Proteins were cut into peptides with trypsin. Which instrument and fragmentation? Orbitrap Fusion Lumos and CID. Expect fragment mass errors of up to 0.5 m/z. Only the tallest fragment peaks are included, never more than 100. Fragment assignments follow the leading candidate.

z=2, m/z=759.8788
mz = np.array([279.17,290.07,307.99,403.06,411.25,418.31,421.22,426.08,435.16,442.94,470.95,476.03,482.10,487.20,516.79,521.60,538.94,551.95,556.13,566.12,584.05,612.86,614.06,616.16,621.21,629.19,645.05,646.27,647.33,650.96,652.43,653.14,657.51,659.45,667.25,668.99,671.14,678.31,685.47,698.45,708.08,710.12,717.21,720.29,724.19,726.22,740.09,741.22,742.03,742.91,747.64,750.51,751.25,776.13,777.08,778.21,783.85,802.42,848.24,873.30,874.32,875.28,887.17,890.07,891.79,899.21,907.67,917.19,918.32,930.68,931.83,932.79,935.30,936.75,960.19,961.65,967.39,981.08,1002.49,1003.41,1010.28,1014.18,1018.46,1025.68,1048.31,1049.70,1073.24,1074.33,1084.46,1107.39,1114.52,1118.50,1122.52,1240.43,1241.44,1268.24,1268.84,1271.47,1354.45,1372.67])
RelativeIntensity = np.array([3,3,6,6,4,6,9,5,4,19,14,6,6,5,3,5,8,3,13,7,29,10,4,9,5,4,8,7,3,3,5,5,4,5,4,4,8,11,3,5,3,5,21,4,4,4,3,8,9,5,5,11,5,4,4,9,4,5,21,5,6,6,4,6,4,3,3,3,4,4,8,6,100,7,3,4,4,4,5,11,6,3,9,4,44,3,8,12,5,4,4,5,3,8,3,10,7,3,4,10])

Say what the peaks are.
{"935.30": "y8", "1048.31": "y9", "584.05": "b5", "848.24": "y7", "717.21": "y6", "442.94": "a4", "470.95": "b4", "556.13": "a5", "750.51": "p-H2O++", "678.31": "y12++", "616.16": "y5", "671.14": "b6", "566.12": "b5-H2O", "307.99": "b3", "653.14": "b6-H2O", "487.20": "y4", "1354.45": "b12-H2O", "1014.18": "b9-H2O"}

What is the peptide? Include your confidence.
YSGYISMTENLLK
Est. probability: 0.99

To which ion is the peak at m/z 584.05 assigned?
At m/z 584.05 the ion is b5, which denotes the first 5 residues (YSGYI), charge 1+.

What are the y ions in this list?
y4, y5, y6, y7, y8, y9 and y12.

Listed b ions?
b3, b4, b5 and b6.

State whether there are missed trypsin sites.
Count: 0.